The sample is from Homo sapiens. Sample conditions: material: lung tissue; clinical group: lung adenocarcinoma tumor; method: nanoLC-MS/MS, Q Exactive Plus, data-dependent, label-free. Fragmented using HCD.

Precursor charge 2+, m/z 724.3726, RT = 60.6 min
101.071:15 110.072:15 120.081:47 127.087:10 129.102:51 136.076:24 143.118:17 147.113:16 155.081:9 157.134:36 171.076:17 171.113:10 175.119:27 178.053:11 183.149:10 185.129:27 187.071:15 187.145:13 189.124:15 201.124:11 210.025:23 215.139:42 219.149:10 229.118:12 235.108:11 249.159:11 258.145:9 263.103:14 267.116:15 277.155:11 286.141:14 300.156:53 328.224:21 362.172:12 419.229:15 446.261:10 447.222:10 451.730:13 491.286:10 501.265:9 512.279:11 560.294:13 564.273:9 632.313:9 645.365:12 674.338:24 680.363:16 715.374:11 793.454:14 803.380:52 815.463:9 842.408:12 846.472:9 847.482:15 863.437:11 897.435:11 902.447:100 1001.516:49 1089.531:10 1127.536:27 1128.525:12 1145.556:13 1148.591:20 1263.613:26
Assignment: ALDFVVENHFTR
Probability correct: 0.99
Modifications: none
Theoretical neutral mass: 1446.7256 Da
Error: +3.5 ppm
Cleavages seen: 8 of 11
Species: Homo sapiens
Neutral mass: 1446.731 Da
Marked peaks:
110.072,Imm-H
120.081,Imm-F
157.134,a2+
175.119,y1+
185.129,b2+
201.124,internal-LD-CO
229.118,internal-LD
235.108,internal-DF-CO
263.103,internal-DF
300.156,b3+
362.172,internal-DFV
419.229,a4+
447.222,b4+
451.730,y7++
501.265,y8++
560.294,y4+
632.313,y10++
645.365,b6+
674.338,y5+
715.374,precursor-H2O++
803.380,y6+
902.447,y7+
1001.516,y8+
1148.591,y9+
1263.613,y10+